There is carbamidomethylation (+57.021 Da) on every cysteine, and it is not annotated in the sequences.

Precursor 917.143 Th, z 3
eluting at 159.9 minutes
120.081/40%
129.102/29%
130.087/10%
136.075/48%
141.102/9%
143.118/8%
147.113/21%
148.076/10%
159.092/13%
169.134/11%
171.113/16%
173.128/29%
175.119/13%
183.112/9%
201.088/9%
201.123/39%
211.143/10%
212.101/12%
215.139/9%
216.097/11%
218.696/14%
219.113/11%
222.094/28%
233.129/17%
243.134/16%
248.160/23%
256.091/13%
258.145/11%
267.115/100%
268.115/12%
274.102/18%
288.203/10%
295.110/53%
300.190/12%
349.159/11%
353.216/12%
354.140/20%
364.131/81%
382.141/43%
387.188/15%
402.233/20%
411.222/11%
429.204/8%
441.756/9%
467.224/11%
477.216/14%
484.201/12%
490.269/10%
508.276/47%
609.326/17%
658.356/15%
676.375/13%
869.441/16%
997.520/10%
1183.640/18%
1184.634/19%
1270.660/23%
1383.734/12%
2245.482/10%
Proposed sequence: MYSIVASDLDGTLLSPNHLLTPYTK
Assignment confidence: probable
Modifications: none
Molecular formula: C124H197N29O39S
Calculated mass: 2748.4044 Da
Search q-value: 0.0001
Taxon: Proteus mirabilis
Precursor neutral mass: 2748.407 Da
Annotation:
120.081/40% ?
129.102/29% y1-H2O
130.087/10% y1-NH3
136.075/48% Imm-Y
141.102/9% ?
143.118/8% int(VA-CO)
147.113/21% y1
148.076/10% ?
159.092/13% ?
169.134/11% ?
171.113/16% int(VA)
173.128/29% int(SI-CO)
175.119/13% ?
183.112/9% int(SI-H2O)
201.088/9% ?
201.123/39% int(SI)
211.143/10% ?
212.101/12% int(PN)
215.139/9% int(TL)
216.097/11% ?
218.696/14% ?
219.113/11% ?
222.094/28% ?
233.129/17% ?
243.134/16% ?
248.160/23% y2
256.091/13% int(ASD-H2O)
258.145/11% int(VAS)
267.115/100% a2
268.115/12% ?
274.102/18% int(ASD)
288.203/10% ?
295.110/53% b2
300.190/12% int(SIV)
349.159/11% int(PNH)
353.216/12% ?
354.140/20% ?
364.131/81% b3-H2O
382.141/43% b3
387.188/15% int(ASDL)
402.233/20% ?
411.222/11% y3
429.204/8% ?
441.756/9% ?
467.224/11% ?
477.216/14% b4-H2O
484.201/12% ?
490.269/10% y4-H2O
508.276/47% y4
609.326/17% y5
658.356/15% ?
676.375/13% int(PNHLLT)
869.441/16% ?
997.520/10% ?
1183.640/18% y10
1184.634/19% y22 2+
1270.660/23% y11
1383.734/12% ?
2245.482/10% ?

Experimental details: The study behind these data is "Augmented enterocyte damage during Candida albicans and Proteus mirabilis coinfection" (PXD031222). Species listed for the study: Candida albicans and Proteus mirabilis HI4320. Protein digestion was performed with trypsin. Spectra from Q Exactive HF.